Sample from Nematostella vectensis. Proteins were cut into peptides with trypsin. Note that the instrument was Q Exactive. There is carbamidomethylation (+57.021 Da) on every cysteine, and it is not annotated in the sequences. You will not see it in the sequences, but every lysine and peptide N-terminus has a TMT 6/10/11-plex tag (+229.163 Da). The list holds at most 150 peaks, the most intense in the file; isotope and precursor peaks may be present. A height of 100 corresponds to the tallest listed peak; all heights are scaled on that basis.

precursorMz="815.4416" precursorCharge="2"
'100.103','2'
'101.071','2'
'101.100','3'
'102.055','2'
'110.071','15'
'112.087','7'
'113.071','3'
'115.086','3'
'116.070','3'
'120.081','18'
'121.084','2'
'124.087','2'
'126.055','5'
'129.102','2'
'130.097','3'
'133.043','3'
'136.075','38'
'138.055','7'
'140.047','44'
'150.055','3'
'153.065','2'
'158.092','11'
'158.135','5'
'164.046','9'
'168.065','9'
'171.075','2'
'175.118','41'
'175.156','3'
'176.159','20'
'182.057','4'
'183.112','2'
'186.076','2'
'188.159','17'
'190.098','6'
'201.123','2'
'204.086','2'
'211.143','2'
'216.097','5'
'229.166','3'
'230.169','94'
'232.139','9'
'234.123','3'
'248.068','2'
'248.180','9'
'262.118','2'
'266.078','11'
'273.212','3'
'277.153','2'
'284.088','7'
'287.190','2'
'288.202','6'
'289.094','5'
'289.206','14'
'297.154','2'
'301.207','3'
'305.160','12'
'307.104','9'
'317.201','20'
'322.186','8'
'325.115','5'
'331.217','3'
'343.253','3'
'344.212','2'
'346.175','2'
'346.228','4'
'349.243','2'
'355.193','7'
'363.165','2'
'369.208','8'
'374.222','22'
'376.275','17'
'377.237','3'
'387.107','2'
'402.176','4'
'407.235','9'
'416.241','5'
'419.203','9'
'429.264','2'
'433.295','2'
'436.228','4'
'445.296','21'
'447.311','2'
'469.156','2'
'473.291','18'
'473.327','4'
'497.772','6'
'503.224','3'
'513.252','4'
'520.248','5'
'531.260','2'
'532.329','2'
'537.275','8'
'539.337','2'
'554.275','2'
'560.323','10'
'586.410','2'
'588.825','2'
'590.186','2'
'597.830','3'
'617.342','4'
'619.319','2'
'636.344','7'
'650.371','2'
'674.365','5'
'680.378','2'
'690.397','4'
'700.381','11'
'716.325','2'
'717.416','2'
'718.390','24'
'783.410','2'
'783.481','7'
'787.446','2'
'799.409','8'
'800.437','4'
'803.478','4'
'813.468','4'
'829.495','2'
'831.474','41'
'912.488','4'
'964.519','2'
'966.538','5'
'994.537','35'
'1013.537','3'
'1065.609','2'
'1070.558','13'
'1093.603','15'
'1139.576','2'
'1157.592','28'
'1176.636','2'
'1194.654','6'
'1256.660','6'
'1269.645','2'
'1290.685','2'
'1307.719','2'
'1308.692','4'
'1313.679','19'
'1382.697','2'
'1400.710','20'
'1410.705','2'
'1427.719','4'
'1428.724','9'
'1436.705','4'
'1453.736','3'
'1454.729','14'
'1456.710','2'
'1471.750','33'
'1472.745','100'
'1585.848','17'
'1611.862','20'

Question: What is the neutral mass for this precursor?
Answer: 1628.869 Da, obtained as 2 × (m/z − 1.00728).

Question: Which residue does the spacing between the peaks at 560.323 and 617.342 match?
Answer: A gap of 57.019 fits glycine (G), residue mass 57.021.

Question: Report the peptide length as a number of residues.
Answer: Number of residues: 13.

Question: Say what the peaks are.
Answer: 175.12 = y1 +R, 322.19 = y2 +F, 436.23 = y3 +N, 537.28 = y4 +T, 636.34 = y5 +V, 799.41 = y6 +Y, 912.49 = y7 +L, 1013.54 = y8 +T, 1070.56 = y9 +G, 1157.59 = y10 +S, 1256.66 = y11 +V, 1313.68 = y12 +G, 317.20 = b1 +S, 374.22 = b2 +G, 473.29 = b3 +V, 560.32 = b4 +S, 617.34 = b5 +G, 718.39 = b6 +T, 831.47 = b7 +L, 994.54 = b8 +Y, 1093.60 = b9 +V, 1194.65 = b10 +T, 1308.69 = b11 +N, 158.09 = y1-NH3, 305.16 = y2-NH3, 419.20 = y3-NH3, 520.25 = y4-NH3, 619.32 = y5-NH3, 1139.58 = y10-H2O, 700.38 = b6-H2O, 813.47 = b7-H2O, 1176.64 = b10-H2O, 1290.69 = b11-H2O, 289.21 = a1, 346.23 = a2, 445.30 = a3, 532.33 = a4, 690.40 = a6, 803.48 = a7, 966.54 = a8, 1065.61 = a9, 183.11 = int. VT-H2O, 201.12 = int. VT, 216.10 = int. TN, 234.12 = int. NF-CO, 262.12 = int. NF, 277.15 = int. LY, 363.17 = int. TNF, 112.09 = Imm-R-NH3, 120.08 = Imm-F, 136.08 = Imm-Y, 230.17 = tag ion, 121.08 = Imm-F 13C

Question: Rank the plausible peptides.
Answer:
- SGVSGTLYVTNFR | very strong

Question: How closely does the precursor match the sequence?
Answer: The error is -2.4 ppm, given a calculated m/z of 815.4435.